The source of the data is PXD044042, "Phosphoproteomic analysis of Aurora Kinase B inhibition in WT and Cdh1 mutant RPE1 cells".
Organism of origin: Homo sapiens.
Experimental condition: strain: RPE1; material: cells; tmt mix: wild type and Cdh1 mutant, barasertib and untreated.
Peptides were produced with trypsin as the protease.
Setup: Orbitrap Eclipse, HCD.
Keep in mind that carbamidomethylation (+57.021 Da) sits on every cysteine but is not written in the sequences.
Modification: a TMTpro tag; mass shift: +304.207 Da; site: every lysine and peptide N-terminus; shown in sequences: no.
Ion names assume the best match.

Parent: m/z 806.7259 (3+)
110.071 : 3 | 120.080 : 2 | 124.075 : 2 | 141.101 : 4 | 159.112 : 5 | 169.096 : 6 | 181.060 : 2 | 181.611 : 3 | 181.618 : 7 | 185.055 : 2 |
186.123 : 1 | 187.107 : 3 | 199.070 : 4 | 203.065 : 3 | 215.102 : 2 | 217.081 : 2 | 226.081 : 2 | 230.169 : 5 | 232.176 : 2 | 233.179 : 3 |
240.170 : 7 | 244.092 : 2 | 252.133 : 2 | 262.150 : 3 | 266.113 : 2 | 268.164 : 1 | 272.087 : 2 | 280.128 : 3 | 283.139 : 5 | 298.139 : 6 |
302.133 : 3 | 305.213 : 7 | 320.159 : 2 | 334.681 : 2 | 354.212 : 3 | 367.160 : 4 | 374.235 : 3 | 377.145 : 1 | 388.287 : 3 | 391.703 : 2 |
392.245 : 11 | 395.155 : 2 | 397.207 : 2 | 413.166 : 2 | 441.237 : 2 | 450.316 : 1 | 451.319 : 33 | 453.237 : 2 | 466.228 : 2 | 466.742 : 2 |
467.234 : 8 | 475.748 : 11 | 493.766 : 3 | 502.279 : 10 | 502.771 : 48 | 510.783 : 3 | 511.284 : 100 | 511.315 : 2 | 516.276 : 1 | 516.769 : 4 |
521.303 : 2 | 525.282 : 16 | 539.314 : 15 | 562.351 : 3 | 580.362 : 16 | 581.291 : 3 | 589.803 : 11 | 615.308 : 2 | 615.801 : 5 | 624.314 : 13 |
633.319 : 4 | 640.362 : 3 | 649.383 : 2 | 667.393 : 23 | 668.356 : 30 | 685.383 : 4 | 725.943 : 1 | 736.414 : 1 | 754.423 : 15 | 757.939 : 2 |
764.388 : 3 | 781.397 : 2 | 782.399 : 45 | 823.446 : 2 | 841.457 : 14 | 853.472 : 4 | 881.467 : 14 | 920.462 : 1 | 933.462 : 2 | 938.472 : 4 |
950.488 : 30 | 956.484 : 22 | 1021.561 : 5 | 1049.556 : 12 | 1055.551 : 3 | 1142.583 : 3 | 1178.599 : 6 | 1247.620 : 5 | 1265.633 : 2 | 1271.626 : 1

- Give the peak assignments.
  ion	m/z
y1	451.319
y2	580.362
y3	667.393
y4	754.423
y5	841.457
y6	956.484
y7	1055.551
y8	1142.583
y9	1271.626
b1	392.245
b2	539.314
b3	668.356
b4	782.399
b5	881.467
y2-H2O	562.351
y3-H2O	649.383
y4-H2O	736.414
y5-H2O	823.446
y6-H2O	938.472
b2-H2O	521.303
b4-H2O	764.388
b6-H3PO4	950.488
b7-H3PO4	1049.556
b8-H3PO4	1178.599
b9-H3PO4	1265.633
a2	511.315
a3	640.362
a5	853.472
SV-CO internal	159.112
SV-H2O internal	169.096
DS-H2O internal	185.055
SV internal	187.107
ES-H2O internal	199.070
DS internal	203.065
VD internal	215.102
ES internal	217.081
EN-H2O internal	226.081
EN internal	244.092
SVD internal	302.133
Imm-F	120.080
intact tag	305.213

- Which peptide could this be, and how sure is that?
  - SFENVS[Phospho]VESVDSSSEK | 99%

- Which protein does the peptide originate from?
  Rho GTPase-activating protein 29 (ARHGAP29, Q52LW3), residues 171 to 186.